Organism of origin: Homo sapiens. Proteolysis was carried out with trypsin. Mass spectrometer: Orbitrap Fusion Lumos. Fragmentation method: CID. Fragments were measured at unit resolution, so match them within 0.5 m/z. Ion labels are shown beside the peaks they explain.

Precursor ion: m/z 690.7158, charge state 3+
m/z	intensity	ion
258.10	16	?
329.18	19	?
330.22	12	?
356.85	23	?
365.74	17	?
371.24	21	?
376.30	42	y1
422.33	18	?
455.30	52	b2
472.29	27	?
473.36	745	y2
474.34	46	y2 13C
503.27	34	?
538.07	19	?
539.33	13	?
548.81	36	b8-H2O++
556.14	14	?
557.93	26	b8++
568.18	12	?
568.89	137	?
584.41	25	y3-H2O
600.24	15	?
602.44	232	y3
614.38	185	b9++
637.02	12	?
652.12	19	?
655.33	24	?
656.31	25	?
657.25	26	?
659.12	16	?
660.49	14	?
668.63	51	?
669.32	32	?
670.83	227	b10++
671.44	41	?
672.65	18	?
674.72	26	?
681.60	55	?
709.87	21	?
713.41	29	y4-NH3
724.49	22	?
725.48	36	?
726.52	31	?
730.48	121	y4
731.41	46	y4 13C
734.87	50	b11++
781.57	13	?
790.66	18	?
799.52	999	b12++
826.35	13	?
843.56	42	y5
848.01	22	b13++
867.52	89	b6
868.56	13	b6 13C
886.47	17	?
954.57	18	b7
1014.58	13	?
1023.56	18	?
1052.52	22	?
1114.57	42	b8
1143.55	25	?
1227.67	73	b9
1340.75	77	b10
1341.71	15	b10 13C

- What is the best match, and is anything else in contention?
  [+229.1629]-PQPESVSC[+57.0215]ILQEPK[+229.1629], 99%

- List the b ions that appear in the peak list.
  b2, b6, b7, b8, b9, b10, b11, b12 and b13.

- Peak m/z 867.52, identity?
  The signal at m/z 867.52 corresponds to b6, namely the first 6 residues (PQPESV), charge 1+.

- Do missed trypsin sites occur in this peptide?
  Zero.

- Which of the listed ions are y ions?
  y1, y2, y3, y4 and y5.